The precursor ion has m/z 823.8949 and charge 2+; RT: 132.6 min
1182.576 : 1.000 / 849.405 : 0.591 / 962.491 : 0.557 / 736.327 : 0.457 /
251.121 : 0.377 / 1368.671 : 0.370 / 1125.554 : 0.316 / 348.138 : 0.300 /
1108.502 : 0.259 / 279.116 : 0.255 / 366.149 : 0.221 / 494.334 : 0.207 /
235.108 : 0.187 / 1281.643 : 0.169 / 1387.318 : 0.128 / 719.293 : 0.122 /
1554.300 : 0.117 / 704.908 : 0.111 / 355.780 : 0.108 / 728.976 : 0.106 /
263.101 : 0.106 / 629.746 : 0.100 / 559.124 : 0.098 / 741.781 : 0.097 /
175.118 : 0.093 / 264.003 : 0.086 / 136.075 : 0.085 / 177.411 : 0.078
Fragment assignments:
175.12: y1 +R
736.33: y5
849.41: y6 +I
962.49: y7 +L
1125.55: y8 +Y
1182.58: y9 +G
1281.64: y10 +V
1368.67: y11 +S
279.12: b2 +MF
366.15: b3 +S
719.29: y5-NH3
348.14: b3-H2O
251.12: a2
235.11: int. FS
136.08: imm(Y)
Match: MFSVGYLIQC(cam)C(cam)LR (prob. 99%)
Intensity explained: 76%; Bonds covered: 8 of 12; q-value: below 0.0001; From protein: Transmembrane protein 135 (TMEM135, Q86UB9); Organism: Homo sapiens; Neutral mass: 1645.775 Da; Residues the ladder does not order: M1-F2, Q9-L12

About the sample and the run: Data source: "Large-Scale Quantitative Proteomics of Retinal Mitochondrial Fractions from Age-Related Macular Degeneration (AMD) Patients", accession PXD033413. Organism of origin: Homo sapiens. Sample conditions: material: retinal pigment epithelium, organelle-enriched fraction; clinical group: no AMD (Minnesota Grading System stage 1). The sample was digested using trypsin. The peptides were measured on Orbitrap Fusion Lumos.